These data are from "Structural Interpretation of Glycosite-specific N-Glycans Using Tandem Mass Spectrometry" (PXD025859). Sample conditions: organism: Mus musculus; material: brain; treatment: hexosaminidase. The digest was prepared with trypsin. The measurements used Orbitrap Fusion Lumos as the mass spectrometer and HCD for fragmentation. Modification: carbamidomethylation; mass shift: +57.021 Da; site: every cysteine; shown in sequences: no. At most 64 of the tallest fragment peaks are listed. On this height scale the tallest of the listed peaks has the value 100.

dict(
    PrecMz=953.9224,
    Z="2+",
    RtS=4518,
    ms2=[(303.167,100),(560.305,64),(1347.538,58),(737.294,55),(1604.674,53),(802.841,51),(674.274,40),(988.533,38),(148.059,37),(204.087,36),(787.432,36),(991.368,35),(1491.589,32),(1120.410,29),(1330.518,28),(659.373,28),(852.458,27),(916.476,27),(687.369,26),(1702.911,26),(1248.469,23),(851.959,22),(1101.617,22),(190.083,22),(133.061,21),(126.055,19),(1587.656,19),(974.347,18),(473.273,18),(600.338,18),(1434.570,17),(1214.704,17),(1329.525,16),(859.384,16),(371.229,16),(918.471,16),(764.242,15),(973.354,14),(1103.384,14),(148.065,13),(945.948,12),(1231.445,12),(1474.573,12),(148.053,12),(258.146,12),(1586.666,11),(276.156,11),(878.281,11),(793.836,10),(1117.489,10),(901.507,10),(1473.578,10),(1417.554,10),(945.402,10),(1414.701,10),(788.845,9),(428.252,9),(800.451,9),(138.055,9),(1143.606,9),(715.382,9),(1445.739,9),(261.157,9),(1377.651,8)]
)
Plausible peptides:
* ENEM[Oxidation]DENLEQVSGIIGN [99%]
Molecular formula: C76H123N21O34S; Monoisotopic mass: 1905.8262 Da; Intensity explained: 56%; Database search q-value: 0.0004; Cleavage: one end was not made by the enzyme; Residues whose order the peaks leave open: E1-E6
What each peak is: y(1) (133.061), y(2) (190.083), y(3) (303.167), y(5) (473.273), y(6) (560.305), y(7) (659.373), y(8) (787.432), y(9) (916.476), y(11) (1143.606), b(6) (764.242), b(7) (878.281), b(8) (991.368), b(9) (1120.410), b(10) (1248.469), b(11) (1347.538), b(12) (1434.570), b(13) (1491.589), b(14) (1604.674), b(8)-H2O (973.354), b(8)-NH3 (974.347), b(9)-NH3 (1103.384), b(10)-NH3 (1231.445), b(11)-H2O (1329.525), b(11)-NH3 (1330.518), b(12)-NH3 (1417.554), b(13)-H2O (1473.578), b(13)-NH3 (1474.573), b(14)-H2O (1586.666), b(14)-NH3 (1587.656), p-NH3++ (945.402), internal-SGI (258.146), internal-SGII (371.229)